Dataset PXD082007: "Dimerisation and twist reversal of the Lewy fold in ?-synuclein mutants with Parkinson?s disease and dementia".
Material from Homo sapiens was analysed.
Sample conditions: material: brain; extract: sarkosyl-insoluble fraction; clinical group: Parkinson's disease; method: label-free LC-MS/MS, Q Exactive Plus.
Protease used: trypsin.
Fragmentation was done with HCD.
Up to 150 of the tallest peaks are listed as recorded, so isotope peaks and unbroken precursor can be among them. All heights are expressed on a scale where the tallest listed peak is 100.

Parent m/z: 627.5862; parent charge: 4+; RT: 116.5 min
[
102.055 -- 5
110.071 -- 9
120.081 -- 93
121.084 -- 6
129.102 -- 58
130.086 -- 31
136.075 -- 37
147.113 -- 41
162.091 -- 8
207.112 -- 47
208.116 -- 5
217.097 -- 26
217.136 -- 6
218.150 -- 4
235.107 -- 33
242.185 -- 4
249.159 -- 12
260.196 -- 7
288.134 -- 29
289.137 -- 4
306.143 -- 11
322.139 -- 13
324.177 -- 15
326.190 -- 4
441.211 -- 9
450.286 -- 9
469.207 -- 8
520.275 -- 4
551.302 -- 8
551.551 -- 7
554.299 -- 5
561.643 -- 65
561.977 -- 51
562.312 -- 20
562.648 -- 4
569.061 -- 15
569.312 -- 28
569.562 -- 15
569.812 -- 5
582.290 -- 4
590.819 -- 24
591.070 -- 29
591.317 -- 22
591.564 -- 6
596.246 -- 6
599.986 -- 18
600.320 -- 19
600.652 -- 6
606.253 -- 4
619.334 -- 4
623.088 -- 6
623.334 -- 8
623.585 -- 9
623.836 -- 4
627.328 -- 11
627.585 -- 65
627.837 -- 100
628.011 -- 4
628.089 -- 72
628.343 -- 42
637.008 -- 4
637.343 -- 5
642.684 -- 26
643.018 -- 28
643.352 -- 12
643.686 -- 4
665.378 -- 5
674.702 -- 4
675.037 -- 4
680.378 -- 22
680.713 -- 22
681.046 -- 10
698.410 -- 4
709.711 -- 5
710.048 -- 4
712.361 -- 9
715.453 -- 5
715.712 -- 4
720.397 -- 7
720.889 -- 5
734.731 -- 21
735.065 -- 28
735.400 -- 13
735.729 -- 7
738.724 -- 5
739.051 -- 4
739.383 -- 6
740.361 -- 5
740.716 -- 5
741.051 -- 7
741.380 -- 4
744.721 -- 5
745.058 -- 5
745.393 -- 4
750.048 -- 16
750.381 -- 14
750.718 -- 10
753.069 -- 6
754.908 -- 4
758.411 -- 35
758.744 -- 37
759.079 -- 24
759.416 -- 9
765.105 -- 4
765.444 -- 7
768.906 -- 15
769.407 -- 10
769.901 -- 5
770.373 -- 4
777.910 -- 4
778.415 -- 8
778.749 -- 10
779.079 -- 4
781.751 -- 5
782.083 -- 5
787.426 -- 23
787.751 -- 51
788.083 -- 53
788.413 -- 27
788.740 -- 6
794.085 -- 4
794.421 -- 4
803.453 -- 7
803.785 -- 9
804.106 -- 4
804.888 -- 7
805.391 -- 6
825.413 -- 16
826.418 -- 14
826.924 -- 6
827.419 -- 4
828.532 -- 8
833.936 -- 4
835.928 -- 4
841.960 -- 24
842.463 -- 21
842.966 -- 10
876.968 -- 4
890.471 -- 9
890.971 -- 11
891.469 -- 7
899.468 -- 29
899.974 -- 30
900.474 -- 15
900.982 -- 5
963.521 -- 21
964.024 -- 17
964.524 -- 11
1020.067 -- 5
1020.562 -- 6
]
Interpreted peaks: y1 at 147.113; y2 at 260.196; y6 at 715.453; y7 at 828.532; y8^2+ at 450.286; y13^2+ at 720.397; y15^2+ at 841.960; y15^3+ at 561.643; y16^2+ at 899.468; y16^3+ at 599.986; y17^2+ at 963.521; y17^3+ at 642.684; y18^2+ at 1020.067; y18^3+ at 680.378; y19^3+ at 734.731; y19^4+ at 551.302; y20^3+ at 758.411; y20^4+ at 569.061; y21^3+ at 787.426; y21^4+ at 590.819; b2 at 235.107; b3 at 306.143; b4 at 469.207; b5 at 582.290; b7 at 825.413; b13^2+ at 740.361; b14^2+ at 804.888; b19^3+ at 712.361; b20^3+ at 750.048; b21^3+ at 787.751; y1-H2O at 129.102; y1-NH3 at 130.086; y2-H2O at 242.185; y6-NH3 at 698.410; y16-H2O^2+ at 890.471; y16-NH3^2+ at 890.971; b2-H2O at 217.097; b3-H2O at 288.134; a2 at 207.112; a4 at 441.211; a5 at 554.299; prec-H2O^4+ at 623.088; prec-NH3^4+ at 623.334; prec^4+ at 627.585; int. SAY at 322.139; int. YIKN[+0.9840] at 520.275; immonium E at 102.055; immonium F at 120.081; immonium Y at 136.075; immonium F 13C at 121.084; a2 13C at 208.116; b3-H2O 13C at 289.137; y19^4+ 13C at 551.551; y15^3+ 13C at 561.977; y15^3+ 13C2 at 562.312; y15^3+ 13C3 at 562.648; y20^4+ 13C at 569.312; y20^4+ 13C2 at 569.562; y20^4+ 13C3 at 569.812; y21^4+ 13C at 591.070; y21^4+ 13C2 at 591.317; y21^4+ 13C3 at 591.564; y16^3+ 13C at 600.320; y16^3+ 13C2 at 600.652; prec-NH3^4+ 13C at 623.585; prec-NH3^4+ 13C2 at 623.836; prec^4+ 13C at 627.837; prec^4+ 13C2 at 628.089; prec^4+ 13C3 at 628.343; y17^3+ 13C at 643.018; y17^3+ 13C2 at 643.352; y17^3+ 13C3 at 643.686; y18^3+ 13C at 680.713; y18^3+ 13C2 at 681.046; y19^3+ 13C at 735.065; y19^3+ 13C2 at 735.400; y19^3+ 13C3 at 735.729; b20^3+ 13C at 750.381; b20^3+ 13C2 at 750.718; y20^3+ 13C at 758.744; y20^3+ 13C2 at 759.079; y20^3+ 13C3 at 759.416; b21^3+ 13C at 788.083; b21^3+ 13C2 at 788.413; b21^3+ 13C3 at 788.740; b14^2+ 13C at 805.391; b7 13C at 826.418; b7 13C2 at 827.419; y15^2+ 13C at 842.463; y15^2+ 13C2 at 842.966; y16-NH3^2+ 13C at 891.469; y16^2+ 13C at 899.974; y16^2+ 13C2 at 900.474; y16^2+ 13C3 at 900.982; y17^2+ 13C at 964.024; y17^2+ 13C2 at 964.524; y18^2+ 13C at 1020.562
Best hit: FSAYIKN[+0.9840]SRPEANEALERGLLK [near certain]
PTMs: deamidation on N7
Chemical formula: C111H179N31O35
Monoisotopic mass: 2506.3180 Da
Explained intensity: 86%
Backbone bonds with an ion: 15 of 21
Protein's organism: Homo sapiens
Neutral mass: 2506.316 Da